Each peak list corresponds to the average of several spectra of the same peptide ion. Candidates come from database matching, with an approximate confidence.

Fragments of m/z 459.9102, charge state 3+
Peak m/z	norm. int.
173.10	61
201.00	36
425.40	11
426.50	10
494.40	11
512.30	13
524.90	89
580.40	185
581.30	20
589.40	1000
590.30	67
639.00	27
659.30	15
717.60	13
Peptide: TVEFEIFSHLR (very high, 99%)
PTMs: none
Chemical formula: C64H96N16O18
Monoisotopic mass: 1376.7089 Da
Bonds covered: 5 of 10
Peak labels:
  589.40 y(9) 2+
  580.40 y(9)-H2O 2+
  524.90 y(8) 2+
  173.10 a(2)
  201.00 b(2)
  639.00 y(10) 2+
  659.30 y(5)
  512.30 y(4)

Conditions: Sample: Escherichia coli. Fragmentation = CID. The fragment scans are low resolution (about ±0.5 m/z).